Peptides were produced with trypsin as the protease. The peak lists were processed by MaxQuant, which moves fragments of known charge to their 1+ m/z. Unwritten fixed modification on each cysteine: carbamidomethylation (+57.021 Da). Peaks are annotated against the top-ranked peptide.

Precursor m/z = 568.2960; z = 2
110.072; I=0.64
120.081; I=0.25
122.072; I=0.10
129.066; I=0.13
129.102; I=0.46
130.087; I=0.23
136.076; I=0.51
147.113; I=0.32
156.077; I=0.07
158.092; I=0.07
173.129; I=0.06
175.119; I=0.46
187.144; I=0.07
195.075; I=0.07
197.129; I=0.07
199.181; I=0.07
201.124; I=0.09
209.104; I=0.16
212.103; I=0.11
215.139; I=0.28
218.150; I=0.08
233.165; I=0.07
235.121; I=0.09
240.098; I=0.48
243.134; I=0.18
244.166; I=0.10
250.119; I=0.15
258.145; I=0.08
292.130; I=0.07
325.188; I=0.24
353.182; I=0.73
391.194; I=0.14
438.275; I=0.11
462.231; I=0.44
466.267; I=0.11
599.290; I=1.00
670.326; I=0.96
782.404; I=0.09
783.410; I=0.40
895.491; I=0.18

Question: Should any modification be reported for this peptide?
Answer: The answer is yes: cyclisation to pyroglutamate on the N-terminus.

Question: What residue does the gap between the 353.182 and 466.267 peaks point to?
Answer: The gap is 113.085, which matches leucine or isoleucine (L/I), residue mass 113.084.

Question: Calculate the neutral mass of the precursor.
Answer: In daltons, 1134.577, from (m/z − 1.00728) × 2.

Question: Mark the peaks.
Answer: y(1) +R = 175.119 | y(3) +SE = 391.194 | y(4) +A = 462.231 | y(5) +H = 599.290 | y(6) +A = 670.326 | y(7) +L = 783.410 | b(2) +[Gln->pyro-Glu]-QQ = 240.098 | b(3) +L = 353.182 | b(4) +L = 466.267 | y(1)-NH3 = 158.092 | a(2) = 212.103 | a(3) = 325.188 | internal AH = 209.104 | imm H = 110.072

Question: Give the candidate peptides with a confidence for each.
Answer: [Gln->pyro-Glu]-QQLLAHASER (confident)